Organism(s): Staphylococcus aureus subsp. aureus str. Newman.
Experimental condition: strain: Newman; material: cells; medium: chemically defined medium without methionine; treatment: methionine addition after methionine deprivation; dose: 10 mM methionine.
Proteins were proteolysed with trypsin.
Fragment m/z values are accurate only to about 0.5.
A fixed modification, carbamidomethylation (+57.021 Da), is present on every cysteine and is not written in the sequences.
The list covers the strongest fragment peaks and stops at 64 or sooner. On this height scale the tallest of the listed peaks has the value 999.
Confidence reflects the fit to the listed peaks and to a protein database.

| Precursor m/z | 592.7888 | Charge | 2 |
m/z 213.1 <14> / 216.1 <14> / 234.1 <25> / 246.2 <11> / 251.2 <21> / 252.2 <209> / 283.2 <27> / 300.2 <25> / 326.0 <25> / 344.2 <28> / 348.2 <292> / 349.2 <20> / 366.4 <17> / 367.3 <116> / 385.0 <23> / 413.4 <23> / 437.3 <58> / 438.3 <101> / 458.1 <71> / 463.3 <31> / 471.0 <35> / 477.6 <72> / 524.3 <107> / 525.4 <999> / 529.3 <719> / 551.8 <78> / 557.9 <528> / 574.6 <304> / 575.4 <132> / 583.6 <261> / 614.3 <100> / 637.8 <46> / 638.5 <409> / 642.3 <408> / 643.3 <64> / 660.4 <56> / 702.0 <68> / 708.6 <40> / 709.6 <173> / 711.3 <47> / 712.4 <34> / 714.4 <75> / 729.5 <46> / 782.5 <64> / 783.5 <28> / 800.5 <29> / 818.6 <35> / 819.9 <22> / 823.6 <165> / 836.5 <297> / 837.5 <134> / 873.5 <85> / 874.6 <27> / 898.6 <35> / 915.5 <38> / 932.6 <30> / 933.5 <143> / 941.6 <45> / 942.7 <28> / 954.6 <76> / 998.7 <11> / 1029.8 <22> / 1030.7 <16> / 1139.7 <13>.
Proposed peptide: ETMNAISADPK[Label:13C(6)15N(2)], probability 0.99
Formula: C42[13C]6H81N11[15N]2O19S
Theoretical neutral mass: 1183.5634 Da
Mass error: -0.3 ppm
Share of listed intensity explained: 54%
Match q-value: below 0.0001
Source protein: Amidohydrolase family protein (NWMN_2479, A0A0H3KJ04)
Fragment ions:
252.2,y2
344.2,b3-H2O
367.3,y3
438.3,y4
525.4,y5
529.3,b5-H2O
583.6,prec-H2O++
638.5,y6
642.3,b6-H2O
660.4,b6
709.6,y7
729.5,b7-H2O
800.5,b8-H2O
823.6,y8
915.5,b9-H2O
933.5,b9
954.6,y9